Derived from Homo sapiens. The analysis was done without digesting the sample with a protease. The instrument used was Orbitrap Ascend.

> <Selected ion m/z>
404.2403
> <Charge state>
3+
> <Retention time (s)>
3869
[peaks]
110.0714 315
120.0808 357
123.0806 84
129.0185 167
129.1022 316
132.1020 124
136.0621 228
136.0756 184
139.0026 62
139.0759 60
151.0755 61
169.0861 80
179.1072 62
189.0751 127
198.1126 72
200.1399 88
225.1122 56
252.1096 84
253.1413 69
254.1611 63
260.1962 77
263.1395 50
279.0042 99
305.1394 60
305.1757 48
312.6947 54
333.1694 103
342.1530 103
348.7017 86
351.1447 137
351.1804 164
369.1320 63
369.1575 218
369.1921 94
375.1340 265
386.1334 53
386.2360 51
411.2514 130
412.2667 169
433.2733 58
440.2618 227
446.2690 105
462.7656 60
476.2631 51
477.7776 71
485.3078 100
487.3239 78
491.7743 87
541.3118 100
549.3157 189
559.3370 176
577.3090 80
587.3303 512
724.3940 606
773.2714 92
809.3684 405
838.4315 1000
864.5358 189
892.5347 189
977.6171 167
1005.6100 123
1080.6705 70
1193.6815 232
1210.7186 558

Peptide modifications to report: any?
No, there is none to report.

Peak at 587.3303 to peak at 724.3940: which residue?
The gap equals 137.0637 and corresponds to histidine (H), which has a residue mass of 137.0589.

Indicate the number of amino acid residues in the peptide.
A total of 10 residues.

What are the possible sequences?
{"RPSVFHNIKL": "secure"}

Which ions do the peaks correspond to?
110.0714 (immonium H) | 120.0808 (immonium F) | 132.1020 (y1) | 254.1611 (b2) | 260.1962 (y2) | 312.6947 (y5²⁺) | 412.2667 (a4) | 440.2618 (b4) | 476.2631 (b8²⁺) | 487.3239 (y4) | 559.3370 (a5) | 587.3303 (b5) | 724.3940 (b6) | 838.4315 (b7)

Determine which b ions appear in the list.
b2, b4, b5, b6, b7 and b8.

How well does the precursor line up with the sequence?
The theoretical m/z is 404.2400, which gives an error of +0.7 ppm.

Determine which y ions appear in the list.
y1, y2, y4 and y5.

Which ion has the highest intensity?
m/z 838.4315: b7, the first 7 residues (RPSVFHN), charge 1+.